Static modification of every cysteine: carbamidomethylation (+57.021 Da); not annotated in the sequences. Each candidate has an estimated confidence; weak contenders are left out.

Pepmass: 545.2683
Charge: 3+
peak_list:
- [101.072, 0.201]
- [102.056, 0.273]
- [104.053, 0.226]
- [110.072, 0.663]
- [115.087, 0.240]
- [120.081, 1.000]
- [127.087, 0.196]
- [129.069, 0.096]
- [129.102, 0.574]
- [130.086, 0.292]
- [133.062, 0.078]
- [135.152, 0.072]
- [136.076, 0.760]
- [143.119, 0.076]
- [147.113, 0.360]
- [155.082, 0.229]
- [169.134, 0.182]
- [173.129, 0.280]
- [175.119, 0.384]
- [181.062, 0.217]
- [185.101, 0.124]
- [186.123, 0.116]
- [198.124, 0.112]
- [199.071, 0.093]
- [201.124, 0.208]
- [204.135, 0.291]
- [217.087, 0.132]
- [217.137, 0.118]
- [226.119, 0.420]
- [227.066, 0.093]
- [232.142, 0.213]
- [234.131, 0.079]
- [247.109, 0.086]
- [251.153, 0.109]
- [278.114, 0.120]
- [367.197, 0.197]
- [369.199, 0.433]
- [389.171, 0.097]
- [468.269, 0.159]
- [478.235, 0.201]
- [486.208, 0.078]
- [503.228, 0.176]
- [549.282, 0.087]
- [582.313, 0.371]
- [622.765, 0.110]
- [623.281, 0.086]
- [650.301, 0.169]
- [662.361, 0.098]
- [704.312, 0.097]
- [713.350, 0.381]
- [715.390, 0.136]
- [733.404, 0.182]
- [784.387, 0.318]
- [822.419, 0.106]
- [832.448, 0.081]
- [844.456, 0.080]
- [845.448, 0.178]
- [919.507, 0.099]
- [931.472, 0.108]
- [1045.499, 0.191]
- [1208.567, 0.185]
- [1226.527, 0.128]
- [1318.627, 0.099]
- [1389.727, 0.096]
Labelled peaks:
imm F 120.081
imm Y 136.076
imm H 110.072
y3+ 369.199
int(PQ) 226.119
y1+ 175.119
y6+ 713.350
y5+ 582.313
y7+ 784.387
a2+ 173.129
imm M 104.053
y2+ 232.142
b2+ 201.124
imm Q 101.072
y9+ 1045.499
y10+ 1208.567
int(PQYN) 503.228
y4+ 468.269
y3++ 185.101
int(YN) 278.114
int(PQ-CO) 198.124
y8+ 931.472
Ranking: {"LSPQYNFAMNVHGR": 0.99}
Formula: C72H108N22O20S
Precursor error: -0.0 ppm
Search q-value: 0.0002
Taxon: Rattus norvegicus
Observed mass: 1632.783 Da
Residues whose order the peaks leave open: L1-S2, P3-Q4

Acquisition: Sample: Rattus norvegicus. Neurons lysed in NP-40 buffer; overnight immunoprecipitation with anti-PRG1 or IgG isotype control, protein A/G beads, Laemmli elution, SDS-PAGE; LC-MS/MS on Q Exactive HF-X. Experimental condition: material: primary hippocampal neurons, immunoprecipitate; time: 10 days in vitro. Proteins were digested with trypsin. The experiment used Q Exactive HF-X as its mass spectrometer. Fragment m/z values are singly charged equivalents where a charge could be assigned, and as recorded otherwise.